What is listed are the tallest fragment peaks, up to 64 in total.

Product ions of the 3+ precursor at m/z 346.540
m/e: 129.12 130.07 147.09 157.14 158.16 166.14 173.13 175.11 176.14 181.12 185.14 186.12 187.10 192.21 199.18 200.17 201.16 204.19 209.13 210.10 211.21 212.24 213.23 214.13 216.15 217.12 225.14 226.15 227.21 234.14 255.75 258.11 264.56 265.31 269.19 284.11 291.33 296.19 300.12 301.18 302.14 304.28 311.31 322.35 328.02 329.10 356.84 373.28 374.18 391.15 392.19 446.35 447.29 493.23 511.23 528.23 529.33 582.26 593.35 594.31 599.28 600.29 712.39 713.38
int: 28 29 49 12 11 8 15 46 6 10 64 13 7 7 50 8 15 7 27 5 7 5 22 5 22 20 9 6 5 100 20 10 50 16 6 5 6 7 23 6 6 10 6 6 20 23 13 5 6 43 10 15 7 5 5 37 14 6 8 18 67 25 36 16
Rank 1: LIVLAHSER, 0.99
PTMs: none
Formula: C46H80N14O13
Calculated mass: 1036.6029 Da
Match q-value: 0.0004
Protein: NAD(P)H dehydrogenase [quinone] 1 (NQO1, P15559)
Precursor neutral mass: 1036.598 Da
Order not fixed by the main ion series: L1-V3
Explained peaks:
y5: 599.28
a2: 199.18
y4++: 264.56
y1: 175.11
y3: 391.15
y4: 528.23
y6: 712.39
b2-H2O: 209.13
y5 isotope: 600.29
y5++: 300.12
b5++ or y4-H2O++: 255.75
y6 isotope: 713.38
y4 isotope: 529.33
y6++: 356.84
y1-H2O: 157.14
y3 isotope: 392.19
y2: 304.28
y3-NH3: 374.18
y5-NH3: 582.26
y4-NH3: 511.23

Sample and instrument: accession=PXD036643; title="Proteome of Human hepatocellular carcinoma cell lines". The sample analysed here came from Homo sapiens. The sample: run type: fraction series; strain: HCCLM3; material: cultured cells; health: hepatocellular carcinoma; medium: DMEM with 10% fetal bovine serum; extract: whole-cell lysate tryptic peptides, high-pH reversed-phase fractionated; fraction: 5. Protease: trypsin. These are HCD spectra acquired on Q Exactive HF. Fragment masses are of low resolution, good to about 0.5 m/z.